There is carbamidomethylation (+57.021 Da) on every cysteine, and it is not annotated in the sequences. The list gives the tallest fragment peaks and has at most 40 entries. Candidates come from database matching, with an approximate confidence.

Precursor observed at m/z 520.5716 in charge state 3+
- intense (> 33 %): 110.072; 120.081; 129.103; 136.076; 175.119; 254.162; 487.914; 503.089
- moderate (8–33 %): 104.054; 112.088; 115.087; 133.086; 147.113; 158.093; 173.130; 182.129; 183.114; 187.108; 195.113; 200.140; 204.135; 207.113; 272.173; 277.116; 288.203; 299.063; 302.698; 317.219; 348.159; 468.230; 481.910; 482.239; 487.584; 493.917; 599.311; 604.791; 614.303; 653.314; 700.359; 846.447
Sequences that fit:
1. RPS(ph)FGSMTGMRPR | 85%
2. RPSFGS(ph)MTGMRPR | 15%
The fragments leave the site open.
Modified residues: phosphorylation on S3
Calculated mass: 1558.6898 Da
Backbone bonds with an ion: 4 of 12
Protein match: Stress response protein nst1 (nst1, Q7S8V3)
Organism: Neurospora crassa
Observed mass: 1558.693 Da
Residues the ladder does not order: R1-P2, S3-G5, S6-R11
Peak identities (first sequence): {"immonium F": 120.081, "prec-H3PO4 3+": 487.914, "y1": 175.119, "b2": 254.162, "immonium M": 104.054, "immonium R-NH3": 112.088, "y2": 272.173, "y5-NH3": 599.311, "y1-NH3": 158.093, "y12-H3PO4 2+": 653.314, "y6-NH3": 700.359, "b6-H3PO4": 614.303, "y8 2+": 468.230, "y11-H3PO4 2+": 604.791}

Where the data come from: The biological material was derived from Neurospora crassa. The sample: strain: FGSC 2489; genotype: wild type; medium: Vogel's salts, pre-grown on 2% sucrose; treatment: cellobiose; dose: 0.5%; time: 2 minute; extract: IMAC phosphopeptide enrichment. enzyme=trypsin. Acquisition was done on Q Exactive.